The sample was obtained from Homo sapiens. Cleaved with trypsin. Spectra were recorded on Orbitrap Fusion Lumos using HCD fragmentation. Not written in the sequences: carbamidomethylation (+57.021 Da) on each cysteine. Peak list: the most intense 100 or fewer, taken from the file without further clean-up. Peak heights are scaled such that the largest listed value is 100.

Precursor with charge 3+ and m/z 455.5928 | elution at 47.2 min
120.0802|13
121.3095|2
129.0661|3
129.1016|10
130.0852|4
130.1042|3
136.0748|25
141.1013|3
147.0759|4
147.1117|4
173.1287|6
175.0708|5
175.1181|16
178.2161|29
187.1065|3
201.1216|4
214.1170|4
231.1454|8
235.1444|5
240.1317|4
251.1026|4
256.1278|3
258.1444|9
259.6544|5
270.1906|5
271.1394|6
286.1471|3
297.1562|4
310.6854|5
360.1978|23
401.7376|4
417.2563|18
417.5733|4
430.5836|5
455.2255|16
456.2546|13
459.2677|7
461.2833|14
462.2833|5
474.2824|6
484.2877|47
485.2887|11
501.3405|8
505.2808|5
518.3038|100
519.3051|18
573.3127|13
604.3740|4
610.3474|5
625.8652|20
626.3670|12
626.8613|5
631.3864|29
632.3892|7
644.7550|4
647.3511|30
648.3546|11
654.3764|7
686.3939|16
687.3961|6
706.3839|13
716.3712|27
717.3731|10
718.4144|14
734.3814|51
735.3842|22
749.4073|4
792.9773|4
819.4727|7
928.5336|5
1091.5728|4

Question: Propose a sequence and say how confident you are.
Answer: IRVDYSITK[GG]R
Estimated probability: 99%
Other contenders: none close

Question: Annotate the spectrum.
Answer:
y1+ 175.1181
y2+ 417.2563
y3+ 518.3038
y3++ 259.6544
y4+ 631.3864
y5+ 718.4144
b2+ 270.1906
b4+ 484.2877
b5+ 647.3511
b6+ 734.3814
b6-H2O+ 716.3712
a6+ 706.3839
int(SI-CO) 173.1287
int(SI) 201.1216
int(YS) 251.1026
imm Y 136.0748
b4+ iso1 485.2887
y3+ iso1 519.3051
y4+ iso1 632.3892
b5+ iso1 648.3546
b6-H2O+ iso1 717.3731
b6+ iso1 735.3842

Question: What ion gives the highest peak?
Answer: The peak at m/z 518.3038 comes from y3+, that is, the last 3 residues (TKR), charge 1+.

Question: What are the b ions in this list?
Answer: b2, b4, b5 and b6.

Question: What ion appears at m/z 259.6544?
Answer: m/z 259.6544 is identified as y3++, representing the last 3 residues (TKR), charge 2+.